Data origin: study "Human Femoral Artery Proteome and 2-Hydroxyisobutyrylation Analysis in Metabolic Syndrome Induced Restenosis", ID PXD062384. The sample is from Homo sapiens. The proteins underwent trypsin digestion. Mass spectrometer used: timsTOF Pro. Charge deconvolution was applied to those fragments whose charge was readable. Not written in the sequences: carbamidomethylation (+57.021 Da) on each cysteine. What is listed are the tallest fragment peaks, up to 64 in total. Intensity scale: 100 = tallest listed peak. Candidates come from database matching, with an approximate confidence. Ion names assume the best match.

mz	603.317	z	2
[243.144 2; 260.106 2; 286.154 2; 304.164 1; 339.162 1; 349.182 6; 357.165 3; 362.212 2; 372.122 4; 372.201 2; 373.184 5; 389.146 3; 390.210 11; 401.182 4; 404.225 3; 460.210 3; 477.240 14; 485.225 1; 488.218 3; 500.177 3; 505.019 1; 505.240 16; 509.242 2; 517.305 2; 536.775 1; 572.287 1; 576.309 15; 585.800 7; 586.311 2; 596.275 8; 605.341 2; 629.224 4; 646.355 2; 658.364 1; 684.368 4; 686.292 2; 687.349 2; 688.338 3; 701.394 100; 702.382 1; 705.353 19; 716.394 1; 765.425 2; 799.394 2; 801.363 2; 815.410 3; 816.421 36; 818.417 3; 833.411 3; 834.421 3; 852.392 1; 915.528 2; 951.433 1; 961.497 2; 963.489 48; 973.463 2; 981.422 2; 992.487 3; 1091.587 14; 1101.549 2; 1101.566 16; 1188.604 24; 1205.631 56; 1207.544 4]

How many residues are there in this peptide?
It contains 10 residues.

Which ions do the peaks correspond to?
701.394: y6, 1205.631: precursor, 963.489: y8, 816.421: y7, 505.240: b4, 1091.587: y9, 390.210: b3, 373.184: b3-NH3, 684.368: y6-NH3, 488.218: b4-NH3, 404.225: y3, 517.305: y4, 243.144: b2, 286.154: y2-NH3, 799.394: y7-NH3, 372.201: b3-H2O

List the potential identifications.
1. NKFDPSLTQR (almost certain)

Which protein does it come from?
Alpha-2-antiplasmin (SERPINF2, P08697), residues 243 to 252.